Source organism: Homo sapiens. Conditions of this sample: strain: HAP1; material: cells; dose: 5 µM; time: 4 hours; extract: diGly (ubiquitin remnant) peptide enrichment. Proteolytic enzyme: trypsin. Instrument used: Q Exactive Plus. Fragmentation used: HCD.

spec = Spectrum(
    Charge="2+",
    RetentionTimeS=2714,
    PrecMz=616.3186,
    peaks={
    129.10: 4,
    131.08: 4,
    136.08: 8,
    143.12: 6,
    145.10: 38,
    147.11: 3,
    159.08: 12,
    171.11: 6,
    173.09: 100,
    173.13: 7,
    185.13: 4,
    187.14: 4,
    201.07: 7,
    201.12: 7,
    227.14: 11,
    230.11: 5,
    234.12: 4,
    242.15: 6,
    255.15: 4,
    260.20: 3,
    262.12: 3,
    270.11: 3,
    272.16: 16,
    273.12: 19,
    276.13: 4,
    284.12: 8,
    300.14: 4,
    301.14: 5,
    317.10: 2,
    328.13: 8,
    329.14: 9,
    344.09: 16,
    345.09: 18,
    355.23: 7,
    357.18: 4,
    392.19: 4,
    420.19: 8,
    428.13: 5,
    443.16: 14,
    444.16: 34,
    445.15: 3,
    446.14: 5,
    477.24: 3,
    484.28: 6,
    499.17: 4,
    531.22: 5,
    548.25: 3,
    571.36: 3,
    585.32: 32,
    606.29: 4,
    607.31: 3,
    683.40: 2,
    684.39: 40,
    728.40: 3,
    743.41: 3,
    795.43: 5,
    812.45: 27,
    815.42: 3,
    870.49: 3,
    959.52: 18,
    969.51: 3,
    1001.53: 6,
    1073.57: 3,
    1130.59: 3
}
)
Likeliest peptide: TGNFQVTELGR[+10.0083]
Confidence in the match: 99%
Lower-ranked matches: nothing close
Modified residues: a heavy SILAC label on R11
Share of listed intensity explained: 33%
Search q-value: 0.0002
Protein: U5 small nuclear ribonucleoprotein 200 kDa helicase (SNRNP200, O75643)
Location: 976-986
Taxon: Homo sapiens
Precursor neutral mass: 1230.623 Da
Identified fragments: y1 185.13, y2 242.15, y3 355.23, y4 484.28, y5 585.32, y6 684.39, y7 812.45, y8 959.52, y9 1073.57, y10 1130.59, b2 159.08, b3 273.12, b4 420.19, b5 548.25, y7-17 795.43, b5-17 531.22, a2 131.08, a4 392.19